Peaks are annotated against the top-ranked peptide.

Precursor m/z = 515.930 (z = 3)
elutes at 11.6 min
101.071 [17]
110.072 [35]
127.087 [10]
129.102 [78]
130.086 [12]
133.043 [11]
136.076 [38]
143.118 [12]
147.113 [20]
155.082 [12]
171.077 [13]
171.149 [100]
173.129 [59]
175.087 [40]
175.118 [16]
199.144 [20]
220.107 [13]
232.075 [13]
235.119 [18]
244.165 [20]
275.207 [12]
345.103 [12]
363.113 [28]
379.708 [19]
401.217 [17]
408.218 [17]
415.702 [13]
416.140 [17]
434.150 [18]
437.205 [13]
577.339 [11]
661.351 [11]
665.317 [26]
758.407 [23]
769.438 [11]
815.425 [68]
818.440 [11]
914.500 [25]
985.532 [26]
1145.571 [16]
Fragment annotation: imm. Q at 101.07 | int GP-CO at 127.09 | y1-H2O at 129.10 | y1-NH3 at 130.09 | imm. C(cam) at 133.04 | y1 at 147.11 | int GP at 155.08 | a2 at 171.15 | b2 at 199.14 | int C[Carbamidomethyl]A at 232.08 | y2 at 275.21 | int W[Oxidation]C[Carbamidomethyl] at 363.11 | y6^2 at 379.71 | b3 at 401.22 | y7^2 at 408.22 | int W[Oxidation]C[Carbamidomethyl]A at 434.15 | y5 at 661.35 | y11-H2O^2 at 665.32 | y6 at 758.41 | y7 at 815.43 | y8 at 914.50 | y9 at 985.53 | y10 at 1145.57
Likeliest peptide: VVW[Oxidation]C[Carbamidomethyl]AVGPEEQKK
Est. probability: 0.90
Modifications: oxidation on W3 and carbamidomethylation on C4
Chemical formula: C68H108N18O21S
Monoisotopic mass: 1544.7657 Da
Cleavages seen: 9 of 12
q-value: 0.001
Precursor neutral mass: 1544.768 Da
Residues the ladder does not order: E9-Q11

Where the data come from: Cleaved with trypsin. Measured on Orbitrap Exploris 480.